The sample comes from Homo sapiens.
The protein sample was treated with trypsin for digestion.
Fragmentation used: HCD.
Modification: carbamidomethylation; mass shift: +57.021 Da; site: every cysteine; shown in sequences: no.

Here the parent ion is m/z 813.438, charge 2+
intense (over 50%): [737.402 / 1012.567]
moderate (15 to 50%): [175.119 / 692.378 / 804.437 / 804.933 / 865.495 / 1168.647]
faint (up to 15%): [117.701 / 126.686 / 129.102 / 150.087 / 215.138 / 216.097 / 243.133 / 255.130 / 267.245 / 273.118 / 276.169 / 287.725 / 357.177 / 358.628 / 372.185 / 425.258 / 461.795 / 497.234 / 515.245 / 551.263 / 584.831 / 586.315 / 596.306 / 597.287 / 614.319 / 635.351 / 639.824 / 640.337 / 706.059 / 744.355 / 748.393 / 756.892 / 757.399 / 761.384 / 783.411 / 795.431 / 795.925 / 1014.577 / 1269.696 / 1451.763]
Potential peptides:
1. LENTGVFKPSQLHR (firm, 99%)
Modified residues: none | Calculated mass: 1624.8685 Da | Bonds covered: 10 of 13 | Protein: Alpha-protein kinase 1 (ALPK1, Q96QP1) | Position in protein: 996-1009 | Measured neutral mass: 1624.861 Da | Order taken from the database: P9-Q11, L12-H13
Annotation: 175.119 (y1), 215.138 (a2), 216.097 (NT internal), 243.133 (b2), 273.118 (NTG internal), 276.169 (FK internal), 357.177 (b3), 372.185 (NTGV internal), 425.258 (y3), 497.234 (b5-H2O), 515.245 (b5), 584.831 (y10^2), 586.315 (a6), 596.306 (b6-H2O), 597.287 (b6-NH3), 614.319 (b6), 635.351 (y11^2), 692.378 (y12^2), 737.402 (y6), 744.355 (b7-NH3), 748.393 (y13-NH3^2), 756.892 (y13^2), 757.399 (y13^2 13C), 761.384 (b7), 804.437 (prec-H2O^2), 804.933 (prec-NH3^2), 865.495 (y7), 1012.567 (y8), 1168.647 (y10), 1269.696 (y11), 1451.763 (b13)